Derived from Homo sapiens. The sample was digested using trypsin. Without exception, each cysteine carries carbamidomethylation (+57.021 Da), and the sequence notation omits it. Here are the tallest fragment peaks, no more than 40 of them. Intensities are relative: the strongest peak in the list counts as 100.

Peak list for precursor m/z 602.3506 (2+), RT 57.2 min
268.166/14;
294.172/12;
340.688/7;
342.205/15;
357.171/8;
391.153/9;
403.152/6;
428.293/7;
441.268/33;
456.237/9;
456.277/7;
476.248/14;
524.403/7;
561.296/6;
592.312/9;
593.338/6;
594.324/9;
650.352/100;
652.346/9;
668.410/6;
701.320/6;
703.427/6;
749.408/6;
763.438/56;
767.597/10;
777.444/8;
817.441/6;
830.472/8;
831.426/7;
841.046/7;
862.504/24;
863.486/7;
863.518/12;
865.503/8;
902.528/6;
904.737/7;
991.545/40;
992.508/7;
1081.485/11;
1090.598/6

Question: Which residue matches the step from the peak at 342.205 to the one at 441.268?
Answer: They sit 99.063 apart, and that matches valine (V) (residue mass 99.068).

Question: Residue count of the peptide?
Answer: The peptide has 11 residues.

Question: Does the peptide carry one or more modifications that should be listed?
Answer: No, none.

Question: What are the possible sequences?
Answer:
#1 LVEVLGGEFLK [near certain, 99%]

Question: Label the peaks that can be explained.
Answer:
b3 342.205
b4 441.268
y5 593.338
y6 650.352
b7 668.410
y7 763.438
y8 862.504
y9 991.545
y10 1090.598

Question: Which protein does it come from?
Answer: Importin subunit beta-1 (KPNB1, Q14974), residues 635 to 645.